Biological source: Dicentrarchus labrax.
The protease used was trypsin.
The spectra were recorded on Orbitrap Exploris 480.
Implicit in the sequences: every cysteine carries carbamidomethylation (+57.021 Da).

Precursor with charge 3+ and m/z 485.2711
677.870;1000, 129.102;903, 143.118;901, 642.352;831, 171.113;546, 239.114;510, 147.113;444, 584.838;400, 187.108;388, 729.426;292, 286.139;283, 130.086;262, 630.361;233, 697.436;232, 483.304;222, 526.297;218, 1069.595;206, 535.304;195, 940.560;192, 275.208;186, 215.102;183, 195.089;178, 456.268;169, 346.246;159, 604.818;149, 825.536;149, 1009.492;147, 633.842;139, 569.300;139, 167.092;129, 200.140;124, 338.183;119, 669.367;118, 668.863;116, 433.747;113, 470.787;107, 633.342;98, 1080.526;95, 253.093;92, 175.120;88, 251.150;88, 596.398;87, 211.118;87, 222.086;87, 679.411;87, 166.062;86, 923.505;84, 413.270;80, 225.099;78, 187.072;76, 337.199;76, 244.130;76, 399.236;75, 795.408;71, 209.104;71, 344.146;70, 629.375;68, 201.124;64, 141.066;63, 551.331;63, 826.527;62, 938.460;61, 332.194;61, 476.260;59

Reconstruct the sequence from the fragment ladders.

The neutral mass is 1452.791 Da for the 3+ precursor at m/z 485.2711.

Starting from water plus a proton (19.018), the y series reads from the C-terminus:
y1 147.113: +128.095 = K
y2 275.208: +128.095 = K
y3 346.246: +71.038 = A
y4 483.304: +137.058 = H
y6 697.436: +214.132 = a mass that would fit L/I + T
y7 825.536: +128.100 = K
y8 940.560: +115.024 = D
y9 1069.595: +129.035 = E
End of the y ladder to MH+: 384.20 = unidentified residues

b series read N-terminus first; origin at a proton (1.007):
b2 171.113: +170.106 = a mass that would fit A + V, or G + L/I
b3 286.139: +115.026 = D

Between the cleavages of b 286.139 and y 1069.595, by the precursor mass: 99.07 = V

That gives [gap 170.106]DVEDK[gap 214.132]HAKK; these steps do not settle the rest.

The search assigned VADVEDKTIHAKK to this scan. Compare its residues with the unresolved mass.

- VA: calculated 170.106, observed 170.106
- TI: calculated 214.132, observed 214.132
The peptide's calculated mass is 1452.794 Da.

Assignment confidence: 0.99
Fragment assignments:
y1-H2O	129.102
y1-NH3	130.086
a2	143.118
y1	147.113
b2	171.113
int. AD	187.072
int. DV-CO	187.108
int. AK	200.140
int. HA	209.104
int. DV	215.102
int. DK	244.130
int. IH	251.150
y2	275.208
b3	286.139
int. HAK	337.199
int. DVE	344.146
y3	346.246
y7^2	413.270
y8^2	470.787
y4	483.304
y9-H2O^2	526.297
y9^2	535.304
y10^2	584.838
y11-H2O^2	633.342
y11-NH3^2	633.842
y11^2	642.352
y12-H2O^2	668.863
y12-H2O^2 M+1	669.367
y12^2	677.870
y6	697.436
y7	825.536
y8	940.560
y9	1069.595